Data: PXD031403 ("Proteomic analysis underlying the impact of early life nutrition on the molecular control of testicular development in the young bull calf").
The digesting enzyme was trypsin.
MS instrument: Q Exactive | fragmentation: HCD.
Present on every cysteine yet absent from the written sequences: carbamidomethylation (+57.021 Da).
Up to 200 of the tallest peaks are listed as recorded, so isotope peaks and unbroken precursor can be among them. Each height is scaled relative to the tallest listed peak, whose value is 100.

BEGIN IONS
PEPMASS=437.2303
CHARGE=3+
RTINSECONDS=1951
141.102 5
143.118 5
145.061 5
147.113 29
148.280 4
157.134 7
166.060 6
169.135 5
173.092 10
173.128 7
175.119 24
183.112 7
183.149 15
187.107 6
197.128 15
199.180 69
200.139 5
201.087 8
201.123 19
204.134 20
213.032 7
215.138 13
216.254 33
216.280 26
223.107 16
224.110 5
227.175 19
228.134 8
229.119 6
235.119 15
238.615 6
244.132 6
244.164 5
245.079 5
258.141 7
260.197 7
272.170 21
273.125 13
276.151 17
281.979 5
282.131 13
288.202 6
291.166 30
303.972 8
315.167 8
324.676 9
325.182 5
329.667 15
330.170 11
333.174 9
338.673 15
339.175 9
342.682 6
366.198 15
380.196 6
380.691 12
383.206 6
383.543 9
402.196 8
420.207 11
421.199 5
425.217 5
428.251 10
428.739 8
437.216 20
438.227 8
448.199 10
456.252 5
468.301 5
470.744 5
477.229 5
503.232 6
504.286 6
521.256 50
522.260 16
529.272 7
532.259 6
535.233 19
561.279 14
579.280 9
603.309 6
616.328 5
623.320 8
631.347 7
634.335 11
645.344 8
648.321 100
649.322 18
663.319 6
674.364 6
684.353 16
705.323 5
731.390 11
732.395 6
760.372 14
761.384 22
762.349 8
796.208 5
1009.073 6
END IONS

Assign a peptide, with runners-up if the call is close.
GSPHSLPLTESGK (almost certain, 99%)

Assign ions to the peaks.
147.113 = y1, 204.134 = y2, 291.166 = y3, 420.207 = y4, 521.256 = y5, 634.335 = y6, 731.390 = y7, 366.198 = y7²⁺, 145.061 = b2, 579.280 = b6, 338.673 = b7²⁺, 187.107 = y2-NH3, 402.196 = y4-H2O, 616.328 = y6-H2O, 448.199 = b5-H2O, 561.279 = b6-H2O, 329.667 = b7-H2O²⁺, 330.170 = b7-H2O²⁺ iso1, 339.175 = b7²⁺ iso1, 522.260 = y5 iso1, 732.395 = y7 iso1

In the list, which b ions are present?
b2, b6 and b7.

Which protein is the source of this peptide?
Disco interacting A (DIP2A, A0A3Q1MEE5), residues 1354 to 1366.

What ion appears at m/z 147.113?
m/z 147.113 is identified as y1, representing the last residue (K), charge 1+.